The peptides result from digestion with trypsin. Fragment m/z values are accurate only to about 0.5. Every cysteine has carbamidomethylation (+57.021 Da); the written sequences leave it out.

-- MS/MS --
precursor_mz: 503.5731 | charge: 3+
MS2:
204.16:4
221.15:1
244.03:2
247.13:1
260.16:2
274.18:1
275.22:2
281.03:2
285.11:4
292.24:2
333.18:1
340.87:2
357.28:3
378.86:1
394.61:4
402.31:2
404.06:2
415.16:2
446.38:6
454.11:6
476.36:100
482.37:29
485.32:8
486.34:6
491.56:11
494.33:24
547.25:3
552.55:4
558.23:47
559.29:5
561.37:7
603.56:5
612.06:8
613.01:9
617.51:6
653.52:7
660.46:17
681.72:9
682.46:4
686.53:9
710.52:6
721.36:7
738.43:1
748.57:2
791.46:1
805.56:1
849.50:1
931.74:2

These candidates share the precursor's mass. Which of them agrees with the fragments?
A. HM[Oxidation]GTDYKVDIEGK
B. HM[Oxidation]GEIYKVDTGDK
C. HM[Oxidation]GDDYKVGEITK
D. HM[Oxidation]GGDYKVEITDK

The peptide is HM[Oxidation]GTDYKVDIEGK (A). Matching b and y ions: 16 for A, 5 for B, 6 for C and 6 for D.

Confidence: 99%
Assigned peaks:
| m/z | ion |
|---|---|
| 204.16 | y(2) |
| 285.11 | b(2) |
| 446.38 | y(4) |
| 476.36 | y(8)^2+ |
| 558.23 | b(5) |
| 559.29 | b(5) 13C |
| 561.37 | y(5) |
| 613.01 | y(11)^2+ |
| 653.52 | b(11)^2+ |
| 660.46 | y(6) |
| 681.72 | b(12)^2+ |
| 686.53 | y(12)^2+ |
| 721.36 | b(6) |